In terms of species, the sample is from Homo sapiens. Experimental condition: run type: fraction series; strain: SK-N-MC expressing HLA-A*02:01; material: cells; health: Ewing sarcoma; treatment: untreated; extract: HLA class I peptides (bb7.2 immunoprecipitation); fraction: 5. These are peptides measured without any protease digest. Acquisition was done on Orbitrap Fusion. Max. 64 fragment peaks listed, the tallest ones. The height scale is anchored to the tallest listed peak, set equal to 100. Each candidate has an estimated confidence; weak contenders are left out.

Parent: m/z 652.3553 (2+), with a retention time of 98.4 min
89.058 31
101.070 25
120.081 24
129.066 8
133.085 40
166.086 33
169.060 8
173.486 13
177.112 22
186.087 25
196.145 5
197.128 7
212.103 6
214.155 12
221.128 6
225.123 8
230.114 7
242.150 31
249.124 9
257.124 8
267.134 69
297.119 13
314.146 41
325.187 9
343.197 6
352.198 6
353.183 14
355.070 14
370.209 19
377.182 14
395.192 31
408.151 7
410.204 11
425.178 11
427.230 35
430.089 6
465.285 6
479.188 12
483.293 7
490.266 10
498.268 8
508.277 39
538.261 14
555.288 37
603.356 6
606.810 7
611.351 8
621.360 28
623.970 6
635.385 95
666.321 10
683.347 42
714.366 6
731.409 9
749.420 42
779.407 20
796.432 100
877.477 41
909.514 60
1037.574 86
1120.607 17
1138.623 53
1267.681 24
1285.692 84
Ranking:
1) GQQLQQILQTF 99%
Modified residues: none
Theoretical neutral mass: 1302.6932 Da
Matched intensity: 71%
Protein's organism: Homo sapiens
Precursor neutral mass: 1302.696 Da
Residues whose order the peaks leave open: G1-Q2
Fragment ions:
101.070 imm. Q
120.081 imm. F
166.086 y1
169.060 b2-NH3
186.087 b2
212.103 internal QT-H2O
214.155 internal QL-CO
230.114 internal QT
242.150 internal QL
249.124 y2-H2O
257.124 internal QQ
267.134 y2
297.119 b3-NH3
314.146 b3
325.187 internal LQT-H2O
343.197 internal LQT
370.209 internal QQL
377.182 y3-H2O
395.192 y3
410.204 b4-NH3
427.230 b4
483.293 internal LQQI
490.266 y4-H2O
498.268 internal QQLQ
508.277 y4
538.261 b5-NH3
555.288 b5
603.356 y5-H2O
621.360 y5
666.321 b6-NH3
683.347 b6
731.409 y6-H2O
749.420 y6
779.407 b7-NH3
796.432 b7
877.477 y7
909.514 b8
1037.574 b9
1120.607 b10-H2O
1138.623 b10